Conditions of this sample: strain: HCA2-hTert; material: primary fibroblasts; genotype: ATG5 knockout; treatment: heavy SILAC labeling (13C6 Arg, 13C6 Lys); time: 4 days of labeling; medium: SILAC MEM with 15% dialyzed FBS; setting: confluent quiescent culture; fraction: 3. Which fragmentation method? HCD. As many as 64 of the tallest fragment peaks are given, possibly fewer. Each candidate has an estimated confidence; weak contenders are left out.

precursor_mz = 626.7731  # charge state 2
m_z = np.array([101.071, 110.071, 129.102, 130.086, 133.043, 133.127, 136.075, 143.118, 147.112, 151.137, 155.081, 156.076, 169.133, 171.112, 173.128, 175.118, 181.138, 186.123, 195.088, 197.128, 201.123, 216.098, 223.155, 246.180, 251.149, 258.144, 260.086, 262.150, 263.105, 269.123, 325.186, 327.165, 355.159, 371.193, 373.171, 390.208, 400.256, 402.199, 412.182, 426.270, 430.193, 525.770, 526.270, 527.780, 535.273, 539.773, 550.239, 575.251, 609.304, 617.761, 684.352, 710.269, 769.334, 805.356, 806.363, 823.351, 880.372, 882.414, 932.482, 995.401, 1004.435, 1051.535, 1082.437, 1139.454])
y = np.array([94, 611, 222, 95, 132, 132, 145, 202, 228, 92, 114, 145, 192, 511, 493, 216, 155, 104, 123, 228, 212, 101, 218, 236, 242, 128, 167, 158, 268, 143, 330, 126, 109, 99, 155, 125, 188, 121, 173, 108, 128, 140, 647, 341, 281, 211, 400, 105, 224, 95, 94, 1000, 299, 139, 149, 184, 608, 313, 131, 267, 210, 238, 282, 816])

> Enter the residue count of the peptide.
Length: 11 residues.

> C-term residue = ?
That is arginine (R).

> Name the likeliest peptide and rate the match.
IGSDGLC(+57.02)C(+57.02)QSR - very strong

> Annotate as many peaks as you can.
| m/z | ion |
|---|---|
| 175.12 | y1 |
| 262.15 | y2 |
| 390.21 | y3 |
| 550.24 | y4 |
| 710.27 | y5 |
| 823.35 | y6 |
| 412.18 | y6^2+ |
| 880.37 | y7 |
| 995.40 | y8 |
| 1082.44 | y9 |
| 1139.45 | y10 |
| 171.11 | b2 |
| 258.14 | b3 |
| 373.17 | b4 |
| 430.19 | b5 |
| 355.16 | b4-H2O |
| 143.12 | a2 |
| 402.20 | a5 |
| 617.76 | p-H2O^2+ |
| 260.09 | GSD internal |
| 101.07 | imm(Q) |
| 133.04 | imm(C(cam)) |